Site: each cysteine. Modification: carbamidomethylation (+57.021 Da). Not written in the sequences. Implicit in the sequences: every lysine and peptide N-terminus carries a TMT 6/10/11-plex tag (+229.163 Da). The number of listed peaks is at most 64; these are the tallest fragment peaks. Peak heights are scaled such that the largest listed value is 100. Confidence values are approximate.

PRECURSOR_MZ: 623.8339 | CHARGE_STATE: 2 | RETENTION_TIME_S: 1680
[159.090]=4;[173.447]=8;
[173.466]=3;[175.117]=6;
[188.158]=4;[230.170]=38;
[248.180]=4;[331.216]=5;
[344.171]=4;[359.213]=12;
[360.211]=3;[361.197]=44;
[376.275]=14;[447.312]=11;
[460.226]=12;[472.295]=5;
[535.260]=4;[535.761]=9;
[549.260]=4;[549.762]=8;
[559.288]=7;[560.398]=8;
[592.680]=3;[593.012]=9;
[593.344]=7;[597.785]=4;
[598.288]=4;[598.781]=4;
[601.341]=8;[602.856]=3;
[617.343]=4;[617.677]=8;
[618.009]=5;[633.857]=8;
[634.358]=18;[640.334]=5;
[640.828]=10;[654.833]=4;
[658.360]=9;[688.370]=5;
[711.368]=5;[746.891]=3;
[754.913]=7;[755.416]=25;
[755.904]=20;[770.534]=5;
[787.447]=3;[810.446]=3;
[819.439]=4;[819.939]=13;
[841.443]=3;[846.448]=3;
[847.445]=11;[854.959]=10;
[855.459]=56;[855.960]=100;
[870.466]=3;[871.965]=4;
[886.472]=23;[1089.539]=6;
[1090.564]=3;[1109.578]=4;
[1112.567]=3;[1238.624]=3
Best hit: DDVVLDWR (0.98)
Theoretical neutral mass: 1245.6556 Da
Bonds covered: 5 of 7
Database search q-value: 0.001
Marked peaks: 159.090 is imm W, 175.117 is y1, 230.170 is whole tag, 344.171 is y2-NH3, 361.197 is y2, 460.226 is b2, 559.288 is b3, 658.360 is b4, 688.370 is y5, 787.447 is y6, 886.472 is b6

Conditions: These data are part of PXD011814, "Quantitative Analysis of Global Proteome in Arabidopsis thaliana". Species of origin: Arabidopsis thaliana. The sample: material: seedling. The protease here was trypsin. Instrument = Q Exactive; fragmentation = HCD.